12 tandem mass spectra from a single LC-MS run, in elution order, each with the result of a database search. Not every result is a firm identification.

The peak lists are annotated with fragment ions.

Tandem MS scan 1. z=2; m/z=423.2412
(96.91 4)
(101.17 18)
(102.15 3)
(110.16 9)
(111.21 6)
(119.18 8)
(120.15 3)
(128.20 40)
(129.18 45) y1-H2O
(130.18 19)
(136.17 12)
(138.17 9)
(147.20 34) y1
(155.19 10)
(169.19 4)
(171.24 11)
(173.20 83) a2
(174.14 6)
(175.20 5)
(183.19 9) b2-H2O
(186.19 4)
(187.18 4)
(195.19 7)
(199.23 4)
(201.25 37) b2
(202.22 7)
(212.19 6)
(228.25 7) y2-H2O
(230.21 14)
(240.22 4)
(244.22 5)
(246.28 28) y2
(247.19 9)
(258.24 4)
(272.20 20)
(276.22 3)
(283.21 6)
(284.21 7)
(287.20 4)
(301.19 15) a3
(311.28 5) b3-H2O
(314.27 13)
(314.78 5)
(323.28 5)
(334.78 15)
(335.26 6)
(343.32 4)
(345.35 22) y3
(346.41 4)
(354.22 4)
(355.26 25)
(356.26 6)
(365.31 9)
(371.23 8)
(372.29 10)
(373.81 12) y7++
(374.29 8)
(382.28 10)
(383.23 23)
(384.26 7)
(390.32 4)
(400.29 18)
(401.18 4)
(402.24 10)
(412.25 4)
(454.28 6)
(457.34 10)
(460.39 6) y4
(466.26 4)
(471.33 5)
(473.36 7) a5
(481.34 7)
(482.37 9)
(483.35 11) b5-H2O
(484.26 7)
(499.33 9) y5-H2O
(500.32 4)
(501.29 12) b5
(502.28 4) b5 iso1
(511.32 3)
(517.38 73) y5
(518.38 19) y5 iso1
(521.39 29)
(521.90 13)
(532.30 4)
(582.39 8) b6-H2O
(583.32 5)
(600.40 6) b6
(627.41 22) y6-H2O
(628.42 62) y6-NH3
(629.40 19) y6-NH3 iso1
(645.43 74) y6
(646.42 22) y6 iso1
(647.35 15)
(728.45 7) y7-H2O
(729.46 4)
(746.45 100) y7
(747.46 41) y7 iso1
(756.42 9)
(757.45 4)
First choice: VTQGDVVK
Assignment confidence: very high, 99%
Competing matches: none found

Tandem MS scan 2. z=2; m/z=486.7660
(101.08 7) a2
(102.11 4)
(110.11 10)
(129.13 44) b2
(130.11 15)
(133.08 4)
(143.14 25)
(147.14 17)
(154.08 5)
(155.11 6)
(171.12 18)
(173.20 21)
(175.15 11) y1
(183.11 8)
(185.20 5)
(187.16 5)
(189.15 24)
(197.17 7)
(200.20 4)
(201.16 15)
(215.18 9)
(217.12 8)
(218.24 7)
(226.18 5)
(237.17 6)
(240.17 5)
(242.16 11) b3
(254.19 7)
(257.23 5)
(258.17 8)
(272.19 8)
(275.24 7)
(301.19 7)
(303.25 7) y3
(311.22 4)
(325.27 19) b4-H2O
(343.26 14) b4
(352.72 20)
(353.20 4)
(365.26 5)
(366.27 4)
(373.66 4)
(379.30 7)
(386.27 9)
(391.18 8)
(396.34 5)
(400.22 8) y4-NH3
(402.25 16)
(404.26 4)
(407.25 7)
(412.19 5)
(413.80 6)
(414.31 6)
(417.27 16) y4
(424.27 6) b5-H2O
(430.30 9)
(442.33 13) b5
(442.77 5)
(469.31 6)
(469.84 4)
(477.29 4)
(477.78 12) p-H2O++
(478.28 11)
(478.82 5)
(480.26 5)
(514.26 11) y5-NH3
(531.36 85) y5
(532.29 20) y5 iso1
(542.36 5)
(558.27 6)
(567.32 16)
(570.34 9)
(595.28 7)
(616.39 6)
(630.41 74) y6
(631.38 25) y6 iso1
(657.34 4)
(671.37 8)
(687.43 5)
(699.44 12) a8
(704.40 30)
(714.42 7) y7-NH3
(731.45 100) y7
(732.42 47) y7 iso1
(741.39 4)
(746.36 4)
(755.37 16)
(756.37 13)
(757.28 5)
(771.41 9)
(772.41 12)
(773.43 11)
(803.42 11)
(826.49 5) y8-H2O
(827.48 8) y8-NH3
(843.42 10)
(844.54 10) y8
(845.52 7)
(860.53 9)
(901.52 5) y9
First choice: AGLTVNNGAR
Assignment confidence: very high, 99%
Competing matches: none found

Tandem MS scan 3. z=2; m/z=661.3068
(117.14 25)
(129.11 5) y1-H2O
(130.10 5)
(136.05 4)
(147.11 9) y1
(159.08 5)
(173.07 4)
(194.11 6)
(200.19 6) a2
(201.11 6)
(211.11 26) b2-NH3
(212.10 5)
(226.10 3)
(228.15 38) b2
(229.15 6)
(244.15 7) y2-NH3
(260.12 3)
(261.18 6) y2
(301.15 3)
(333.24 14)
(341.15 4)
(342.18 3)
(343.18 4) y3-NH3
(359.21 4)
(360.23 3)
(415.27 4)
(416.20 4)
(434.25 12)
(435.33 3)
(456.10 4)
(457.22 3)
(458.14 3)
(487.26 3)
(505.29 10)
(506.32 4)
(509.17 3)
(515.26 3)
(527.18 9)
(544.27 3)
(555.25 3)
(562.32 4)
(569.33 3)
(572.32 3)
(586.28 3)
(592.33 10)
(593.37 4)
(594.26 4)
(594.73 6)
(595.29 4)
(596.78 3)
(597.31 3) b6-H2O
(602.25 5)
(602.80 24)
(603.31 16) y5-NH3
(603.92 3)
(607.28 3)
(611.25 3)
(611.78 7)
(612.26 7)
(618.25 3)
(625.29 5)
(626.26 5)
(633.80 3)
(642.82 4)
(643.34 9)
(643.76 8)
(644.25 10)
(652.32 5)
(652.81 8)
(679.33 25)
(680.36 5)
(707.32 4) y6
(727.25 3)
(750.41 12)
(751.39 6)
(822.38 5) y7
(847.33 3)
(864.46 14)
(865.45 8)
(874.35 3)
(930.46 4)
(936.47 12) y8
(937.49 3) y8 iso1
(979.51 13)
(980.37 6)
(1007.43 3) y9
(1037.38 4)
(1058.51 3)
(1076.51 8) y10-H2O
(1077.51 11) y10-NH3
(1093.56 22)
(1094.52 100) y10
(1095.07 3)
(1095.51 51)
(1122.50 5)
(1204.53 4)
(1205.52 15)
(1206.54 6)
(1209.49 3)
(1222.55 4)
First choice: LNSANDSMEVNK
Assignment confidence: low, 60%
Competing matches: LSNANDSMEVNK (very low, 15%)
The order of two neighbouring residues is in doubt.

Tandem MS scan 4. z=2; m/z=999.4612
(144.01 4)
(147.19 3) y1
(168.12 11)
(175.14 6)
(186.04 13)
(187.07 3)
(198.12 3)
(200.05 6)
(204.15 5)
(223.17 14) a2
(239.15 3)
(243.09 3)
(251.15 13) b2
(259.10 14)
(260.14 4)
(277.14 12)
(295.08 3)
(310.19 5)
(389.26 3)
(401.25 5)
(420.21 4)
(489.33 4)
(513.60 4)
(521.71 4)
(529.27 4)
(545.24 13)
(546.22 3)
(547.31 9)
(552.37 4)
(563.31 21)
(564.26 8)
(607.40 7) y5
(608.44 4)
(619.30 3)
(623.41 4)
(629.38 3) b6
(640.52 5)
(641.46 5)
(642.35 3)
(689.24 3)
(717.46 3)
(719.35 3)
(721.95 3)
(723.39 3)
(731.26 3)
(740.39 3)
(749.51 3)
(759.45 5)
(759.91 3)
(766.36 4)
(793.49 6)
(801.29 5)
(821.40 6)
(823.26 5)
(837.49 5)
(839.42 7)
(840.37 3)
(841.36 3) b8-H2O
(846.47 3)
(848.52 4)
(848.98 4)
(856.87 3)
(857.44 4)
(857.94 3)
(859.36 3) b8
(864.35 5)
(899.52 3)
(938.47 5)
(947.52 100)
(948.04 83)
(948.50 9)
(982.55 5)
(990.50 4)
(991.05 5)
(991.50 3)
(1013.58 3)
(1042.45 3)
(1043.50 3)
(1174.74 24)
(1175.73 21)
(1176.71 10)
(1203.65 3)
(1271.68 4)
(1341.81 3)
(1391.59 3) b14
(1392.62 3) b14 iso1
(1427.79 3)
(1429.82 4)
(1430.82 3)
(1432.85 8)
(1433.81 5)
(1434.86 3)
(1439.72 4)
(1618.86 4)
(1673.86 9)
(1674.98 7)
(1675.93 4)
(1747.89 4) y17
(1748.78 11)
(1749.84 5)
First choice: HISSFGDDTSGESAPSIYK
Assignment confidence: high, 90%
Competing matches: none found

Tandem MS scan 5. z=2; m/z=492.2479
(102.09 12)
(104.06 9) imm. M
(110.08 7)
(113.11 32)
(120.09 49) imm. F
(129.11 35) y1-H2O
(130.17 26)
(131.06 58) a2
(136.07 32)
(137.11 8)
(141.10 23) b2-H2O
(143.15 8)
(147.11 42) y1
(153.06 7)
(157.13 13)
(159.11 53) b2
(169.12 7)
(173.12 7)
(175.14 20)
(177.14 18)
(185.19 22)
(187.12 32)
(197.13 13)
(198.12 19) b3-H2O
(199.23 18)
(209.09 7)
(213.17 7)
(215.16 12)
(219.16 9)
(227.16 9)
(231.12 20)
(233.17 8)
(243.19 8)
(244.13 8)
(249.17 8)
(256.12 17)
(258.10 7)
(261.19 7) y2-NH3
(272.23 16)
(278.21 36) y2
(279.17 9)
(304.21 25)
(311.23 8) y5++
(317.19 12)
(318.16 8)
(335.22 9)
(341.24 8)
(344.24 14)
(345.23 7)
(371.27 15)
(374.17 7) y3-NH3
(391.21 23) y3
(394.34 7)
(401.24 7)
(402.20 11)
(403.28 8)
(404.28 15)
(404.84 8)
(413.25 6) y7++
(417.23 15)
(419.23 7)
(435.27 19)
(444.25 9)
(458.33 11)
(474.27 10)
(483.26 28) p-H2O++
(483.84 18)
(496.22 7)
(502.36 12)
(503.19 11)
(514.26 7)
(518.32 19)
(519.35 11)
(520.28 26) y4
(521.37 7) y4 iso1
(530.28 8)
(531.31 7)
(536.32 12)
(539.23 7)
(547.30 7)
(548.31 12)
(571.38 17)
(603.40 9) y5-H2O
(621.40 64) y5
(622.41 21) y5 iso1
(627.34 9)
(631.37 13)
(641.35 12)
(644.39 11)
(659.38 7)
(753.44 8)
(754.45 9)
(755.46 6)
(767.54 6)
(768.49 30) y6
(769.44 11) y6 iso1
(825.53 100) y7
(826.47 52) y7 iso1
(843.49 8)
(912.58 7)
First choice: GTGFTEIMK
Assignment confidence: very high, 99%
Competing matches: none found

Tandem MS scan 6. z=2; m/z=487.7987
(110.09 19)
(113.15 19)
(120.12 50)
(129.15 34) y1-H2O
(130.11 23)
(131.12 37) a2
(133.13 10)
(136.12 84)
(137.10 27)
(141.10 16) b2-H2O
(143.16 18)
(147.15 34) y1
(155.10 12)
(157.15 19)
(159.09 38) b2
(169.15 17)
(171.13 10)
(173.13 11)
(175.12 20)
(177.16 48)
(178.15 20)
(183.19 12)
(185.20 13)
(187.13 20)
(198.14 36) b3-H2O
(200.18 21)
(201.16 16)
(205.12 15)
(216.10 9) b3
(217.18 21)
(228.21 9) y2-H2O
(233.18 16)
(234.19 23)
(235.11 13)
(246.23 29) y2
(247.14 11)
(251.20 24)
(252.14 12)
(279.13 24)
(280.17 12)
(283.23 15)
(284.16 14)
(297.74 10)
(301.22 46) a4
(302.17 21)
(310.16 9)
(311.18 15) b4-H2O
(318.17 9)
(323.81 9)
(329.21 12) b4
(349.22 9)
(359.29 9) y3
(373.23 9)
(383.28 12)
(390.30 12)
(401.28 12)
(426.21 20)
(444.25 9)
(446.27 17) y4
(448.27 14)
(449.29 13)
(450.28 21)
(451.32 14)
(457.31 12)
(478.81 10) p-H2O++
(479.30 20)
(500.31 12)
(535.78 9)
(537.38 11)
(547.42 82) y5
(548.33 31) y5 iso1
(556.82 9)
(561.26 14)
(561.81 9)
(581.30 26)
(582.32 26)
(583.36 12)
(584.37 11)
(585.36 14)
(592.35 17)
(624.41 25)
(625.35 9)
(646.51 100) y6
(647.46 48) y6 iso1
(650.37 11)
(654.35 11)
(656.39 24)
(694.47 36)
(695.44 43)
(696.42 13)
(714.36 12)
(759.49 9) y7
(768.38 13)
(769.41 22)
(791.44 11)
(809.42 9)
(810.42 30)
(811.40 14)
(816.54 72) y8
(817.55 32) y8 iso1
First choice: GTGLVTSLVK
Assignment confidence: very high, 99%
Competing matches: none found

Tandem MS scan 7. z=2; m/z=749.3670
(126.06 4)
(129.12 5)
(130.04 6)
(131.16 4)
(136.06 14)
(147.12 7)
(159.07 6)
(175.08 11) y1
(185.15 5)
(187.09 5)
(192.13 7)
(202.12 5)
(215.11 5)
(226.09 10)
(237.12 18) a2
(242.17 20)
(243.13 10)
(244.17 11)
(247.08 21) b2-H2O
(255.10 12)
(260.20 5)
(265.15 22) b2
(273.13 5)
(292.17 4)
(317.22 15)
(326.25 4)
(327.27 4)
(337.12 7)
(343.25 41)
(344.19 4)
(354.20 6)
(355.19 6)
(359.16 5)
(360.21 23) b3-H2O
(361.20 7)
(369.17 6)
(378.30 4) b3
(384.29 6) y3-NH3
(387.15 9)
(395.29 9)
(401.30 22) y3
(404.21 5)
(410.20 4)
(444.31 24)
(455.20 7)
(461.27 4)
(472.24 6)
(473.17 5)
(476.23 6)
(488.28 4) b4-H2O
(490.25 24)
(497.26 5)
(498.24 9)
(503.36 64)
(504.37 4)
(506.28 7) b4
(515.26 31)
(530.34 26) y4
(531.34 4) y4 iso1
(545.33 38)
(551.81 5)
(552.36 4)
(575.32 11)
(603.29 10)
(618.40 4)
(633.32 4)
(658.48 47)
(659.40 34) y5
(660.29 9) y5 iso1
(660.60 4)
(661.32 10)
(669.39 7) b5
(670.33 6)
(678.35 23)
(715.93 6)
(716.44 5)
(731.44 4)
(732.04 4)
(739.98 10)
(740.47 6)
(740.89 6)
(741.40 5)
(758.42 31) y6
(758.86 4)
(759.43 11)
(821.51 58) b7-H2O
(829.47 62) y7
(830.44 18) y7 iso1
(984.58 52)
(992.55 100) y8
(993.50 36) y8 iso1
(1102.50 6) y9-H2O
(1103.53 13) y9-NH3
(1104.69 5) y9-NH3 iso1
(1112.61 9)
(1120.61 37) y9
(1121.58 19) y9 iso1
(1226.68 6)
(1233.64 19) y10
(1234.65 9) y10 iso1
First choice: YTLQYAVEEPER
Assignment confidence: very high, 99%
Competing matches: none found

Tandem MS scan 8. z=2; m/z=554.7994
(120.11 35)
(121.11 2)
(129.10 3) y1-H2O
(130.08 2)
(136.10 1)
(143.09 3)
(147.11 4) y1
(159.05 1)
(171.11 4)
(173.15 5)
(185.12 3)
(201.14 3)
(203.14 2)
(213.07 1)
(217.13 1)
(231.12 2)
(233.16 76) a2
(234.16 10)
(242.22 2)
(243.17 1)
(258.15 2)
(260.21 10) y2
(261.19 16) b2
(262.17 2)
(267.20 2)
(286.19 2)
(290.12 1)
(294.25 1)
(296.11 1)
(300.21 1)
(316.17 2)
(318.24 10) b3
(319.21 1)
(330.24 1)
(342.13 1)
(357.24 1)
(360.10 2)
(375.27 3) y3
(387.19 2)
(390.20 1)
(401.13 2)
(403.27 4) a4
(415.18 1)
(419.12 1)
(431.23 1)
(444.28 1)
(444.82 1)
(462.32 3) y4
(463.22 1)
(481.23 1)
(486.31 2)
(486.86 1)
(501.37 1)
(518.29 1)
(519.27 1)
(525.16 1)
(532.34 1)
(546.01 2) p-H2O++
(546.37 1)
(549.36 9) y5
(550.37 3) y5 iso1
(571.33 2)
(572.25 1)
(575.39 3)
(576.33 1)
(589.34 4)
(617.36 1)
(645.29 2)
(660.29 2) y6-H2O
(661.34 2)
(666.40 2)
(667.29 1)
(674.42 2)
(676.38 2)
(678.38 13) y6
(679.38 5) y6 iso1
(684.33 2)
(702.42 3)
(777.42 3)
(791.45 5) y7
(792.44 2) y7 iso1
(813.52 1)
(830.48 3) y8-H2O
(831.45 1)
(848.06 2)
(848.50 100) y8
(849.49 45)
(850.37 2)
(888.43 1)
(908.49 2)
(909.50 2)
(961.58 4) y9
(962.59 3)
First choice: FIGLESSDLK
Assignment confidence: very high, 99%
Competing matches: none found

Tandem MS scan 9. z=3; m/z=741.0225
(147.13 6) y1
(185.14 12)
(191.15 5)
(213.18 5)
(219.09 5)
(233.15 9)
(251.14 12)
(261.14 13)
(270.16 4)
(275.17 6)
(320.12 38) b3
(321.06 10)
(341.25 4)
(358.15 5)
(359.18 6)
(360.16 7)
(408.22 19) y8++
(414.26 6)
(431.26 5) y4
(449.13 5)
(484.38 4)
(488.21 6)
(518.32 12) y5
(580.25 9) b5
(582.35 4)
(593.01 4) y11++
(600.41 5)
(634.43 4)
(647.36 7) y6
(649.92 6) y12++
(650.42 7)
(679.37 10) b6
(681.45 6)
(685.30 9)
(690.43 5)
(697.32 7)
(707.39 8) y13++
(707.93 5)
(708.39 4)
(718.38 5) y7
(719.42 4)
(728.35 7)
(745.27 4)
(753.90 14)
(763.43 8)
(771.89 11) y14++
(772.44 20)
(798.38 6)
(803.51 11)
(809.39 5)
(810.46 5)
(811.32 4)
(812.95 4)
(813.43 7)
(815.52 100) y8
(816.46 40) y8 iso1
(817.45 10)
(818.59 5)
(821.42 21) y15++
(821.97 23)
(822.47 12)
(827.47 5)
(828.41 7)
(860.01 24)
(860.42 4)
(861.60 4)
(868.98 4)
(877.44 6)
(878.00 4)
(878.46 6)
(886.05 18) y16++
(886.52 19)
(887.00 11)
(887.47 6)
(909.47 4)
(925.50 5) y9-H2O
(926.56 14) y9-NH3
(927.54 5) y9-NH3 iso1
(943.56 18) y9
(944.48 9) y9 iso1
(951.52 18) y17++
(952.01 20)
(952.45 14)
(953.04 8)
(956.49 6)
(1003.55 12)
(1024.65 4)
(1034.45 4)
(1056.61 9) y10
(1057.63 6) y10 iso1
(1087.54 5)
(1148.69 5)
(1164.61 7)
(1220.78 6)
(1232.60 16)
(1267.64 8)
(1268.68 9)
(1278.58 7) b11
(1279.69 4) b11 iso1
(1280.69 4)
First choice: DGFMEVEDNKLQPAESNGLK
Assignment confidence: very high, 99%
Competing matches: none found

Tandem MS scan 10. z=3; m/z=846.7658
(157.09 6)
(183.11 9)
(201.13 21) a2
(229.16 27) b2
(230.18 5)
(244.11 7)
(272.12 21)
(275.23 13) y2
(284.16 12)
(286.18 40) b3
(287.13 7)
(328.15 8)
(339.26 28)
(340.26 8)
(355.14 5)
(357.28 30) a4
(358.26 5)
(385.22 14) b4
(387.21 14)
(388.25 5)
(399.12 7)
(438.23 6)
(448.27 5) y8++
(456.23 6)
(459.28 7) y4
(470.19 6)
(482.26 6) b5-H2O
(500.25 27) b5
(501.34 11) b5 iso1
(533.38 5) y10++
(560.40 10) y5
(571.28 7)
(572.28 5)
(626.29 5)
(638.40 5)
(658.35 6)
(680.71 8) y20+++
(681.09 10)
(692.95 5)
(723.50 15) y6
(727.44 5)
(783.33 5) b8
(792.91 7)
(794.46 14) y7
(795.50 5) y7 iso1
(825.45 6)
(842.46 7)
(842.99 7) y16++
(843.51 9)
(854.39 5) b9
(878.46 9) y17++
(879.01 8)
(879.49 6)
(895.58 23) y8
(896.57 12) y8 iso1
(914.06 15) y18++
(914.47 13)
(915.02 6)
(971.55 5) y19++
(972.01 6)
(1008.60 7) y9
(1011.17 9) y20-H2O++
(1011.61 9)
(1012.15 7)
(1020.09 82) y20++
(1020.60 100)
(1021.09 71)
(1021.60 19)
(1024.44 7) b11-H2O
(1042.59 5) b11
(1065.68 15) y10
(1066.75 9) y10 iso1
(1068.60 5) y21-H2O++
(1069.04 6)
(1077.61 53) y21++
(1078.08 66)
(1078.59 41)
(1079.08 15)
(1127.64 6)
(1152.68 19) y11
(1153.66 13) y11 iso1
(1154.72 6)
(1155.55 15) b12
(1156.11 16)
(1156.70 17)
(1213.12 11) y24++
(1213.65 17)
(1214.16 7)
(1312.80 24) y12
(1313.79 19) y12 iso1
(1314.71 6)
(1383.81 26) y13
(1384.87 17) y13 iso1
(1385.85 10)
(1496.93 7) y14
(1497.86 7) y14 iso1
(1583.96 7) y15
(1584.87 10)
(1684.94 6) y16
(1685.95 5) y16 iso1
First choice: LDGVDPDAATSLAC[+57.0215]SGLTAYTAIKK
Assignment confidence: very high, 99%
Competing matches: none found

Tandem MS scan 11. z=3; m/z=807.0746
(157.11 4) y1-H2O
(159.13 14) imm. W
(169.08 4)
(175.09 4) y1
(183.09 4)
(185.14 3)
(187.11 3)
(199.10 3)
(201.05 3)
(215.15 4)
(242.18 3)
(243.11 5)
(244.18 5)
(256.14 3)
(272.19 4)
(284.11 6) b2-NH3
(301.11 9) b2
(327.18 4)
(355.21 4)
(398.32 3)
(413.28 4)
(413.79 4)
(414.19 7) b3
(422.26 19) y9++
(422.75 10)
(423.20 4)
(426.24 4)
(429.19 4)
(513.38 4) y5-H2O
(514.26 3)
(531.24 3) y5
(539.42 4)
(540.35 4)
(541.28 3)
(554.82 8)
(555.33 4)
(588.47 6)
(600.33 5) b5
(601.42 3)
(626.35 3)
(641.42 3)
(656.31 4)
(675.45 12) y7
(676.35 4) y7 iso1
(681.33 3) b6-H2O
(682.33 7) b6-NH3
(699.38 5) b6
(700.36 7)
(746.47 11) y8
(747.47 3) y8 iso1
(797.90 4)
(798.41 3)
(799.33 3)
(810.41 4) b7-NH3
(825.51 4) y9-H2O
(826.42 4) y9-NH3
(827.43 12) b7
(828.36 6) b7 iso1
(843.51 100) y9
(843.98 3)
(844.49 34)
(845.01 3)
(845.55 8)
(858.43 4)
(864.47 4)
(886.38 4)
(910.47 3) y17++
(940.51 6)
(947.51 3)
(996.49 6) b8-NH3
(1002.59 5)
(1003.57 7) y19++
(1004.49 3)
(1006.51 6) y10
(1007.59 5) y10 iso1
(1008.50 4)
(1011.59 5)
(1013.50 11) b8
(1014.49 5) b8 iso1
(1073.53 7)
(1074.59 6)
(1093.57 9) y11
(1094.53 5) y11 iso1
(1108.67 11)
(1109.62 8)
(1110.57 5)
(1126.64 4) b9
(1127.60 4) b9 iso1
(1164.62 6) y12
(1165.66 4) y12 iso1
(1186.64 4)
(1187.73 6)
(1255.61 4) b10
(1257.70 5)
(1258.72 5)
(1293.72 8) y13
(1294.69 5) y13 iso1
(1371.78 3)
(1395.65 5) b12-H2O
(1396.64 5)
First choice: WNIGEVQWLEASYPASGTGVVR
Assignment confidence: very high, 99%
Competing matches: none found

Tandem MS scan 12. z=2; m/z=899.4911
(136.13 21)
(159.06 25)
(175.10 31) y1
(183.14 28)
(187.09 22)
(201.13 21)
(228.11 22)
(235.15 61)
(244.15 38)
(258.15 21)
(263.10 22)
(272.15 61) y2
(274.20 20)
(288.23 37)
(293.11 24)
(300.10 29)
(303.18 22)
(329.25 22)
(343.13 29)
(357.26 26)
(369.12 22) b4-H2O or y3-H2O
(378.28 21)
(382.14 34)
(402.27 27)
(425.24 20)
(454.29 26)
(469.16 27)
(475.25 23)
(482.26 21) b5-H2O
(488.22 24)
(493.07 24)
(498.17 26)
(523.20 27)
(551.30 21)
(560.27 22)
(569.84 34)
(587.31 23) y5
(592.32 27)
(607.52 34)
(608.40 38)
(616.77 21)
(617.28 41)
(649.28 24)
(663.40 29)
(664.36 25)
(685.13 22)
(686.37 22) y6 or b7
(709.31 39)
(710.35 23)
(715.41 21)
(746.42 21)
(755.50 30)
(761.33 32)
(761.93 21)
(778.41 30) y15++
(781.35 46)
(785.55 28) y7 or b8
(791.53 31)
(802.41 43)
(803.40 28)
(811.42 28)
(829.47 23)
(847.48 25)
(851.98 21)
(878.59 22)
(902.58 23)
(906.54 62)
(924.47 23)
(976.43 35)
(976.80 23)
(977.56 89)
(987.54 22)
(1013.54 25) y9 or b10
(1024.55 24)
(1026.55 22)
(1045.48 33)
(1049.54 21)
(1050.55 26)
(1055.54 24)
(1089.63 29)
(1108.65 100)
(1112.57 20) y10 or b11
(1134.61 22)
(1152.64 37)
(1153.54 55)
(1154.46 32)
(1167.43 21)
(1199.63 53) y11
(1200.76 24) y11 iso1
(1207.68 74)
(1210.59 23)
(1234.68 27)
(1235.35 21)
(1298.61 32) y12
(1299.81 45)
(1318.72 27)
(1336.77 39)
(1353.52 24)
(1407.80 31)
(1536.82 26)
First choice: IESGIVSVNNVVISDPR
Assignment confidence: high, 90%
Competing matches: none found

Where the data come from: The sample was taken from Nitrosopumilus maritimus SCM1. Recorded for this sample: strain: SCM1; material: whole cells; medium: trace metal clean medium with 1 mM ammonia. The protein sample was treated with trypsin for digestion. The mass spectrometer used for acquisition was Orbitrap Fusion. Fragment masses are of low resolution, good to about 0.5 m/z.